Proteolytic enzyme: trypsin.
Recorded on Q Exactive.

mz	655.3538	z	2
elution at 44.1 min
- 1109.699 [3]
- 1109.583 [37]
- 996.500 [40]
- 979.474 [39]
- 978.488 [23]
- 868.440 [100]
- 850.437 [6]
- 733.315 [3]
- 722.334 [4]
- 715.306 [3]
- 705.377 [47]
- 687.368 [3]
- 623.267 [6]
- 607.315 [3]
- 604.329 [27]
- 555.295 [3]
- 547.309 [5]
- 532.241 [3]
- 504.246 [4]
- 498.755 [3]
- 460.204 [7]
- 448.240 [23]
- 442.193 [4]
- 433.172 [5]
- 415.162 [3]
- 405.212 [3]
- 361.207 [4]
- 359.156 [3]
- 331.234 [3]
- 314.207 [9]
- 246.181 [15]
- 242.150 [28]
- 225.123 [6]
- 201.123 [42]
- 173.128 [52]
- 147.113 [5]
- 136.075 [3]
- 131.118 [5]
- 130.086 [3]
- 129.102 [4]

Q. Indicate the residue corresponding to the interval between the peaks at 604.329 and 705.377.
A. Gap of 101.048 observed, consistent with residue mass 101.048 for threonine (T).

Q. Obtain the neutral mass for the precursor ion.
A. The m/z less the proton mass (1.00728), all multiplied by 2, is 1308.693 Da.

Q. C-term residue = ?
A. Lysine (K)

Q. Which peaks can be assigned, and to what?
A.
y1 +K	147.113
y2 +V	246.181
y3 +D	361.207
y4 +S	448.240
y5 +V	547.309
y6 +G	604.329
y7 +T	705.377
y8 +Y	868.440
y9 +Q	996.500
y9++	498.755
y10 +I	1109.583
y10++	555.295
b2 +SI	201.123
b3 +I	314.207
y1-H2O	129.102
y1-NH3	130.086
y7-H2O	687.368
y8-H2O	850.437
y9-H2O	978.488
y9-NH3	979.474
a2	173.128
internal IQ	242.150
internal GVSD	359.156
internal IQY	405.212
Imm-Y	136.075

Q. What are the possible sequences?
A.
1) SIIQYTGVSDVK: high

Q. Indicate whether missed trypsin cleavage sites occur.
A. No missed cleavages.

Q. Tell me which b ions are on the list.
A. b2 and b3.